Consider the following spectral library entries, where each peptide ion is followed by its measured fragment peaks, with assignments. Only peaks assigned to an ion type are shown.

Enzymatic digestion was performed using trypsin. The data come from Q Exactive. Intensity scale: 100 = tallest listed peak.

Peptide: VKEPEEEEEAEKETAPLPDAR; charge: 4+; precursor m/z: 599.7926
'246.156','100' (y2);
'458.236','61' (y4);
'668.372','17' (y6);
'175.121','16' (y1);
'229.621','15' (y4 2+);
'357.215','13' (b3);
'240.134','11' (KE-H2O internal);
'228.171','11' (b2);
'361.183','10' (y3);
'227.102','8' (EP internal);
'211.143','8' (b2-NH3);
'213.087','7' (PD internal);
'258.144','7' (KE internal);
'441.213','6' (y4-NH3);
'259.092','6' (EE internal);
'241.082','6' (EE-H2O internal);
'571.322','5' (y5);
'169.097','5' (AP internal);
'199.108','5' (EP-CO internal);
'356.146','5' (EPE internal);
'141.102','5' (AP-CO internal);
'187.072','4' (DA internal);
'158.092','4' (y1-NH3);
'229.128','4' (y2-NH3);
'201.087','4' (EA internal);
'284.125','4' (PDA internal);
'159.076','4' (DA-CO internal);
'412.221','4' (y8-NH3 2+);
'185.092','4' (PD-CO internal);
'841.387','4' (b7);
'712.354','3' (b6);
'339.203','3' (b3-H2O)
Match confidence: 0.99

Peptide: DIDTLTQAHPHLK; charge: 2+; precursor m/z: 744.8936
'201.123','100' (a2);
'129.102','72' (y1-H2O);
'494.309','67' (y4);
'235.119','49' (HP internal);
'229.118','42' (b2);
'931.511','25' (y8);
'217.082','22' (DT internal);
'445.192','22' (b4);
'427.181','20' (b4-H2O);
'344.145','18' (b3);
'397.255','17' (y3);
'260.197','12' (y2);
'348.204','11' (PHL internal);
'312.155','10' (IDT-H2O internal);
'251.150','10' (HL internal);
'147.113','9' (y1);
'702.406','8' (y6);
'438.210','8' (TQAH internal);
'187.144','8' (TL-CO internal);
'189.087','7' (DT-CO internal);
'215.139','7' (TL internal);
'130.087','7' (y1-NH3);
'813.439','7' (y7-NH3);
'1044.595','7' (y9);
'1260.670','6' (y11);
'199.071','5' (DT-H2O internal);
'476.299','5' (y4-H2O);
'330.166','5' (IDT internal);
'197.129','5' (TL-H2O internal);
'540.267','5' (b5-H2O);
'1145.647','5' (y10);
'830.461','5' (y7)
Match confidence: 0.99

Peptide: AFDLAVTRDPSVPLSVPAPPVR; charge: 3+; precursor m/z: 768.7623
'636.383','100' (y6);
'280.165','31' (PLS-H2O internal);
'120.081','24' (immonium F);
'183.149','23' (PL-CO internal);
'1032.621','21' (y10);
'822.484','19' (y8);
'1244.663','18' (a12);
'468.293','18' (y4);
'451.266','17' (y4-NH3);
'211.144','16' (PL internal);
'334.140','14' (b3);
'1272.660','14' (b12);
'298.176','12' (PLS internal);
'989.506','8' (b9);
'191.118','8' (a2);
'175.119','8' (y1);
'169.097','7' (PA internal);
'234.650','7' (y4 2+);
'735.453','6' (y7);
'201.123','6' (VT internal);
'1155.580','6' (b11-H2O);
'1173.589','5' (b11);
'219.113','5' (b2);
'141.102','5' (PA-CO internal);
'229.118','4' (DL internal);
'539.333','4' (y5);
'318.695','4' (y6 2+);
'300.155','4' (DLA internal);
'263.103','4' (FD internal);
'935.575','4' (y9)
Match confidence: 0.99

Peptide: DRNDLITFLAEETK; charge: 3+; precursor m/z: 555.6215
'501.205','100' (b4);
'120.081','85' (immonium F);
'614.289','77' (b5);
'577.283','39' (y5);
'221.128','29' (TF-CO internal);
'248.160','29' (y2);
'690.366','28' (y6);
'810.410','22' (b7-H2O);
'727.373','21' (b6);
'359.192','18' (y3-H2O);
'249.123','16' (TF internal);
'129.102','16' (y1-H2O);
'201.087','14' (AE internal);
'233.165','12' (FL-CO internal);
'506.245','12' (y4);
'699.379','11' (a6);
'386.178','11' (b3);
'938.484','10' (y8);
'215.139','10' (IT internal);
'837.436','10' (y7);
'147.113','10' (y1);
'828.418','9' (b7);
'261.161','9' (FL internal);
'377.203','8' (y3);
'975.487','8' (b8);
'488.233','8' (y4-H2O);
'230.150','7' (y2-H2O);
'227.175','7' (LI internal);
'185.128','7' (LA internal);
'330.130','7' (AEE internal);
'484.178','7' (b4-NH3);
'947.495','7' (a8);
'130.086','6' (y1-NH3);
'173.092','6' (AE-CO internal);
'362.207','6' (ITF internal);
'241.082','5' (EE-H2O internal);
'197.129','5' (IT-H2O internal);
'314.170','5' (LAE internal);
'259.092','5' (EE internal);
'414.712','5' (b7 2+);
'255.109','4' (b2-NH3);
'800.427','4' (a7);
'157.134','4' (LA-CO internal);
'586.298','4' (a5);
'559.274','4' (y5-H2O);
'431.179','4' (AEET internal)
Match confidence: 0.99

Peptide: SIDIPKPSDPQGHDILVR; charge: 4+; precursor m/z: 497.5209
'173.129','100' (a2);
'201.123','48' (b2);
'226.155','32' (PK internal);
'517.791','29' (y9 2+);
'667.346','21' (y12 2+);
'1034.574','18' (y9);
'175.119','17' (y1);
'809.470','17' (y7);
'500.355','15' (y4);
'300.119','15' (PSD internal);
'615.383','10' (y5);
'226.118','8' (PQ internal);
'229.118','7' (ID internal);
'525.269','7' (PKPSD internal);
'316.150','6' (b3);
'282.108','6' (PSD-H2O internal);
'752.440','6' (y6);
'387.271','5' (y3);
'575.304','4' (y10 2+);
'185.091','4' (PS internal);
'460.754','4' (y8-NH3 2+);
'183.113','4' (b2-H2O);
'460.261','4' (y8-H2O 2+);
'937.521','3' (y8);
'535.226','3' (PQGHD internal)
Match confidence: 0.99